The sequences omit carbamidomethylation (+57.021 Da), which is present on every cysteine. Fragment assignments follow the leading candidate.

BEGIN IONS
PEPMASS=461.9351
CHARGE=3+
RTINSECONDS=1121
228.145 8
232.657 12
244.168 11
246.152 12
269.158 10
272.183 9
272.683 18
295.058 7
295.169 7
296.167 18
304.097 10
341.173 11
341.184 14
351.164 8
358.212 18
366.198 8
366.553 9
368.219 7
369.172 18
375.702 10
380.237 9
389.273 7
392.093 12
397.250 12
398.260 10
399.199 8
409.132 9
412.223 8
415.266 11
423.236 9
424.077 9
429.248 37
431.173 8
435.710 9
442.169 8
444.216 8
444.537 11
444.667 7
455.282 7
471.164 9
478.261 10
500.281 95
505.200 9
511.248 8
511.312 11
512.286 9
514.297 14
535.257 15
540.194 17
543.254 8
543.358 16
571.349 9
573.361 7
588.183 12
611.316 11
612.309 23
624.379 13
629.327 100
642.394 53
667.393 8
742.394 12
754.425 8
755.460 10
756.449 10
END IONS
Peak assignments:
y2+ +PK: 244.168
y3+ +N: 358.212
y4+ +A: 429.248
y5+ +A: 500.281
y6+ +E: 629.327
b6+: 571.349
b7+ +A: 642.394
y3-NH3+: 341.184
y4-NH3+: 412.223
y6-H2O+: 611.316
y6-NH3+: 612.309
b7-H2O+: 624.379
Candidates: {"KKGGSIALEAANPK": "almost certain"}
Modifications: none; Formula: C60H106N18O19; Calculated mass: 1382.7882 Da; Mass error: -3.4 ppm; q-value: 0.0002; Source protein: LexA repressor (lexA, Q9A724); Taxon: Caulobacter vibrioides; Precursor neutral mass: 1382.783 Da

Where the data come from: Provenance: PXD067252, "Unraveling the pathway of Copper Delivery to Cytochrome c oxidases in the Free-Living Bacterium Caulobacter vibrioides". Sampled organism(s): Caulobacter vibrioides NA1000. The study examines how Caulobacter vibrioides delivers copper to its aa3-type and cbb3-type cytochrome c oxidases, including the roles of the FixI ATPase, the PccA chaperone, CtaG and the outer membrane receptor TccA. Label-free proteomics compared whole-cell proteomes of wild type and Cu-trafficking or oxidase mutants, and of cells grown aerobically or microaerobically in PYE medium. Sample details: strain: NA1000; material: whole cells. Protein digestion was performed with trypsin. Analysis was carried out on timsTOF Pro.